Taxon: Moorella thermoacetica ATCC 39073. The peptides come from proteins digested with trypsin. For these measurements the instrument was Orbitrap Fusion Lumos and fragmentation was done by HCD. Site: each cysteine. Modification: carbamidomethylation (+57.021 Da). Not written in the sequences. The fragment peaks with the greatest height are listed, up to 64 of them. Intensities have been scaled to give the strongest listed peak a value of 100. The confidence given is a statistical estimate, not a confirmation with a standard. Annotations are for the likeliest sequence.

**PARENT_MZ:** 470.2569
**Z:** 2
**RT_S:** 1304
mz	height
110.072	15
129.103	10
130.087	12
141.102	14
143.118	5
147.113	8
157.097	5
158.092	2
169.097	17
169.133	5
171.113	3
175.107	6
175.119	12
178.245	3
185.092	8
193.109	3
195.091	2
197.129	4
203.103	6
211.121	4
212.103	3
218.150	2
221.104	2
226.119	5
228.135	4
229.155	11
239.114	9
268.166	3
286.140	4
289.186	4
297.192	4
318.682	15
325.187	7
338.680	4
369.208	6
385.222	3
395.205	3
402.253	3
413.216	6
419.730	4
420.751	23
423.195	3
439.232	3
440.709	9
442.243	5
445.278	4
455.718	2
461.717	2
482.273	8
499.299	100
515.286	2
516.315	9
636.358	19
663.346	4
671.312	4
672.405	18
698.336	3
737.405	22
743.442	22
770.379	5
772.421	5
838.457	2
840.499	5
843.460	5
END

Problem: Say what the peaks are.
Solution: 110.07 [immonium H] | 158.09 [y1-NH3] | 175.11 [a2] | 175.12 [y1] | 185.09 [b2-H2O] | 203.10 [b2] | 211.12 [int. TH-CO] | 212.10 [b4-H2O^2] | 221.10 [int. TH-H2O] | 228.14 [int. NI] | 239.11 [int. TH] | 286.14 [b3-H2O] | 318.68 [y5^2] | 325.19 [int. PNI] | 369.21 [y6^2] | 385.22 [y3-NH3] | 419.73 [y7^2] | 423.20 [b4-H2O] | 482.27 [y4-NH3] | 499.30 [y4] | 636.36 [y5] | 737.41 [y6] | 838.46 [y7]

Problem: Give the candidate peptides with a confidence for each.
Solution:
1. TTTHPNIR [almost certain, 99%]

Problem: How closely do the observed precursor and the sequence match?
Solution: Theory gives m/z 470.2540; the error is then +6.2 ppm.

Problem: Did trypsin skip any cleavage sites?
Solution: No missed sites.